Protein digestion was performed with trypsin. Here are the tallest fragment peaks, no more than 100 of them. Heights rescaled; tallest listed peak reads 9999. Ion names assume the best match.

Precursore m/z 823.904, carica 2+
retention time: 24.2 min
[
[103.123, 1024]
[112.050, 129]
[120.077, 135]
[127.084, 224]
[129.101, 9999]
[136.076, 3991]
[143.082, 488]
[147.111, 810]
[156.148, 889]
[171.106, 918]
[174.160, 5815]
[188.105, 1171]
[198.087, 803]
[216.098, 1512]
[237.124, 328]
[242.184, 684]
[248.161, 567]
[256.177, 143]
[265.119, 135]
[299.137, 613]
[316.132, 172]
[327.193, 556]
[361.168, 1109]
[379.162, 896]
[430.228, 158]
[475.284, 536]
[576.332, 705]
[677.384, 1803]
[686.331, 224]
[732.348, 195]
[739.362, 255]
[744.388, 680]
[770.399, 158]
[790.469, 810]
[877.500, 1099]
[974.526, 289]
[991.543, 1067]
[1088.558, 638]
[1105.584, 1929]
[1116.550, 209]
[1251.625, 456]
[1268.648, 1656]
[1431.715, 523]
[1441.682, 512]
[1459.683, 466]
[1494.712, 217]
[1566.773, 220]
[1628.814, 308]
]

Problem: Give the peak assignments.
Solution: 129.10 -> y1-18, 136.08 -> imm Y, 147.11 -> y1, 188.11 -> a2, 198.09 -> b2-18, 216.10 -> b2, 237.12 -> internal TY-28, 248.16 -> y2, 265.12 -> internal TY, 379.16 -> b3, 430.23 -> internal ITTN, 475.28 -> y4, 576.33 -> y5, 677.38 -> y6, 790.47 -> y7, 877.50 -> y8, 974.53 -> y9-17, 991.54 -> y9, 1088.56 -> y10-17, 1105.58 -> y10, 1251.63 -> y11-17, 1268.65 -> y11, 1431.72 -> y12

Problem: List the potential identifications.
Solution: NTYYNNSITTNLTK
Certainty: high, 99%
Not ruled out: none close

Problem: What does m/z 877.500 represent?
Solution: At m/z 877.500: y8, corresponding to the last 8 residues (SITTNLTK), charge 1+.